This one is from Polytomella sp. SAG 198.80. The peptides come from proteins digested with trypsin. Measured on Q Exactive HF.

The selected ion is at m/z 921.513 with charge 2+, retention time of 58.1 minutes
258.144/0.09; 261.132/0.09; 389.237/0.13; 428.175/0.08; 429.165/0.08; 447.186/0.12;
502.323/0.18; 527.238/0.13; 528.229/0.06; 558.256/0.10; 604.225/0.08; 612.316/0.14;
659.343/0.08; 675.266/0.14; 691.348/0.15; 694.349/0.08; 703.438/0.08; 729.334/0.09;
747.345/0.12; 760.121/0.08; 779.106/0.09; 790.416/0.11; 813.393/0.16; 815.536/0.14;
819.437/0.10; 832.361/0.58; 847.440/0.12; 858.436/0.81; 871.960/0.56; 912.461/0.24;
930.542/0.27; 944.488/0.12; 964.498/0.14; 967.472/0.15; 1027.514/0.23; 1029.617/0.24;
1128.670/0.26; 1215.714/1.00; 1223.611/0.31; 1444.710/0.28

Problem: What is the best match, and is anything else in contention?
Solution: VPTN(+0.98)DVSVVDLTVLLEK
Match confidence: 95%

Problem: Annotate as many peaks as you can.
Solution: 1215.714 (y11), 871.960 (y16^2), 1223.611 (b12-H2O), 930.542 (y8), 1128.670 (y10), 912.461 (b9), 1029.617 (y9), 502.323 (y4), 813.393 (b8), 815.536 (y7), 389.237 (y3), 258.144 (y2-H2O), 528.229 (b5)

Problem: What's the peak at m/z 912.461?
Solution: At m/z 912.461 the ion is b9, which denotes the first 9 residues (VPTNDVSVV), charge 1+.

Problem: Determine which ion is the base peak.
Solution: The peak at m/z 1215.714 is y11: the last 11 residues (SVVDLTVLLEK), charge 1+.

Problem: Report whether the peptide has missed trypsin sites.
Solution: None were missed.